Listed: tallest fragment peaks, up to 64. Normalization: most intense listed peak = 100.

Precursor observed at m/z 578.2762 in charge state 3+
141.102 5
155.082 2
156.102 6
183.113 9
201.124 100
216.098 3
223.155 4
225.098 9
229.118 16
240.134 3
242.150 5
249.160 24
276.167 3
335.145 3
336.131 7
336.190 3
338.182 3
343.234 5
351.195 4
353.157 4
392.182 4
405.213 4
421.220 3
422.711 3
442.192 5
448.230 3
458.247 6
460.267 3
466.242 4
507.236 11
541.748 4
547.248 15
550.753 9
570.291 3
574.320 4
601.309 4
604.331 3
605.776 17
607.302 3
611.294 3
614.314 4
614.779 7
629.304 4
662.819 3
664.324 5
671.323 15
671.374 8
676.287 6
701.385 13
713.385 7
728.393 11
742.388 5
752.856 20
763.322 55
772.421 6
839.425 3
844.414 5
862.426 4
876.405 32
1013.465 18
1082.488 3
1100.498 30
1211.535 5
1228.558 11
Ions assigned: a2 = 201.124, y6 = 763.322, y7 = 876.405, y9 = 1100.498, y12(2+) = 752.856, y8 = 1013.465, y10-18(2+) = 605.776, b2 = 229.118, y4 = 547.248, y11(2+) = 671.323, y8(2+) = 507.236, y10 = 1228.558, y9(2+) = 550.753, internal SH = 225.098, y10(2+) = 614.779, y5 = 676.287, y10-17 = 1211.535, internal IQ = 242.150, b3 = 392.182, internal IQSH = 466.242, internal QSH = 353.157, y9-18(2+) = 541.748, internal YIQ = 405.213, y9-18 = 1082.488, internal SHI = 338.182, internal QS = 216.098, internal QSH-18 = 335.145
Assignment: DLYIQSHISENREE
Assignment confidence: secure
Modified residues: none | Backbone bonds with an ion: 9 of 13 | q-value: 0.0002 | Protein match: Guanine deaminase (Gda, Q9R111) | Taxon: Mus musculus | Neutral mass: 1731.807 Da | Residues whose order the peaks leave open: D1-L2, N11-E14

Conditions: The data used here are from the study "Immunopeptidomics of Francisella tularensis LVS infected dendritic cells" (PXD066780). No protease step here; the peptides were measured undigested. The instrument in this experiment was Q Exactive.